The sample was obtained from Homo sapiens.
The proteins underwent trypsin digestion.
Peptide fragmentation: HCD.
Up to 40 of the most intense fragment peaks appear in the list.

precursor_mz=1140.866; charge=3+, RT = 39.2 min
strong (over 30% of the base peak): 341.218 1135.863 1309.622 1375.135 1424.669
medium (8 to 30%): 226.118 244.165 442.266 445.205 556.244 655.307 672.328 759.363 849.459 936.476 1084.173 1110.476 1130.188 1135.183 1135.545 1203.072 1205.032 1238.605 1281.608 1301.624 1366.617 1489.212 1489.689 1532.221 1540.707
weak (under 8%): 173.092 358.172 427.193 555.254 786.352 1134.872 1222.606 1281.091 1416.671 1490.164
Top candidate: ATANSQVMGSANSTLRAEDMYSAQSHQAATPPK
Confidence: 90%
PTMs: none; Monoisotopic mass: 3419.5834 Da; Precursor neutral mass: 3419.576 Da; Stretches of unproven order: A1-T2, A3-N4, S10-Y21, S22-Q24, H26-A29, P32-K33
Explained peaks:
mz,ion
173.092,b2
226.118,b3-H2O
244.165,y2
341.218,y3
358.172,b4
427.193,b5-H2O
442.266,y4
445.205,b5
555.254,b6-H2O
556.244,b6-NH3
655.307,b7-NH3
672.328,b7
786.352,b8-NH3
849.459,y8
936.476,y9
1134.872,precursor-H2O+++
1135.183,precursor-NH3+++
1222.606,y12
1281.091,y24++
1309.622,y25++
1366.617,y26-NH3++
1375.135,y26++
1424.669,y27++
1490.164,b29++
1532.221,y29++
1540.707,b30++